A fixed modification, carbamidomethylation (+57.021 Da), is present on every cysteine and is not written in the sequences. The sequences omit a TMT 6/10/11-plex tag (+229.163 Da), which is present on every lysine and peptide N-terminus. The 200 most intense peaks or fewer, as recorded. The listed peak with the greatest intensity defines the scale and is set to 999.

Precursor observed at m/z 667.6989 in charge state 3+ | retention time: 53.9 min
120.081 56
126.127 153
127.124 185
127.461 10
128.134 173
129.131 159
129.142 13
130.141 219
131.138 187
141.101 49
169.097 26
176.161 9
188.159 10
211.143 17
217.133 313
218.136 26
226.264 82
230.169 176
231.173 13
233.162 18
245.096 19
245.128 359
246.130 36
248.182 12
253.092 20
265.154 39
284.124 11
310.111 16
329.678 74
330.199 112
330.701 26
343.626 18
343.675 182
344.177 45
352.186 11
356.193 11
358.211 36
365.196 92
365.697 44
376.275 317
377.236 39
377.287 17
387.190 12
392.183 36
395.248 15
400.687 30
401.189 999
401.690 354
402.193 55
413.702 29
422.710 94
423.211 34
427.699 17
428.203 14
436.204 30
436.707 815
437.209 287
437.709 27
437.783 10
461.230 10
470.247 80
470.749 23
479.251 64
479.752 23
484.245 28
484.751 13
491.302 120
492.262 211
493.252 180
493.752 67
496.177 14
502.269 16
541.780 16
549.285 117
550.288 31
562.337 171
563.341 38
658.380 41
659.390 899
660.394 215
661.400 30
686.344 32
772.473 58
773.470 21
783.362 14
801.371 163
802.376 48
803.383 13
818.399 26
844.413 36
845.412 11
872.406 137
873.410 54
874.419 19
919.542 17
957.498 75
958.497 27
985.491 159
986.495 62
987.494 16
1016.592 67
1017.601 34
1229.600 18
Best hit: FN[Deamidated]GHDALPFIPADK
Confidence in the match: almost certain
Precursor mass error: -1.2 ppm; Intensity explained: 90%; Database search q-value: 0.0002; Precursor neutral mass: 2000.075 Da; Order not shown by the fragments: none
Labelled peaks: b5 2+ 401.19 | y4 659.39 | b6 2+ 436.71 | PF internal 245.13 | b5 2+ 13C 401.69 | y1 376.28 | PF-CO internal 217.13 | b6 2+ 13C 437.21 | reporter ion 130.14 | y4 13C 660.39 | b2 492.26 | reporter ion 131.14 | reporter ion 127.12 | b4 2+ 343.68 | b7 2+ 493.25 | tag ion 230.17 | reporter ion 128.13 | y3 562.34 | b5 801.37 | b7 985.49 | reporter ion 129.13 | reporter ion 126.13 | b6 872.41 | y2 491.30 | b3 549.29 | y4 2+ 330.20 | a7 957.50 | b7 2+ 13C 493.75 | y7 1016.59 | b7 13C 986.50 | y5 772.47 | immonium F 120.08 | b5 2+ 13C2 402.19 | b6 13C 873.41 | PA-CO internal 141.10 | b5 13C 802.38 | b4 2+ 13C 344.18 | y10 2+ 658.38 | b1 377.24 | y3 13C 563.34 | LPF internal 358.21 | b5-H2O 2+ 392.18 | a6 844.41 | PF internal 13C 246.13 | y7 13C 1017.60 | b4 686.34 | b3 13C 550.29 | y4 13C2 661.40 | b7-H2O 2+ 484.25 | b6 2+ 13C2 437.71 | a7 13C 958.50 | PA internal 169.10 | y4 2+ 13C 330.70 | PF-CO internal 13C 218.14 | y5 13C 773.47 | HD internal 253.09 | b6 13C2 874.42 | b9 1229.60 | LP internal 211.14 | y6 919.54 | b6-H2O 2+ 427.70 | b7 13C2 987.49 | b8 2+ 541.78 | N[Deamidated]GH internal 310.11 | b5-H2O 783.36 | b6-H2O 2+ 13C 428.20 | reporter ion 129.14 | tag ion 13C 231.17 | b7-H2O 2+ 13C 484.75 | b5 13C2 803.38 | a6 13C 845.41 | PAD internal 284.12

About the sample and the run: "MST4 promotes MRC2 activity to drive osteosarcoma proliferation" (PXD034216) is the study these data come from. The origin of the sample is Homo sapiens. The sample: strain: SaOS-2; material: osteosarcoma cells; tmt mix: MST4 overexpression and empty vector control, three replicates each. Digestion protease: trypsin. Instrument used: Orbitrap Fusion. Fragmentation used: HCD.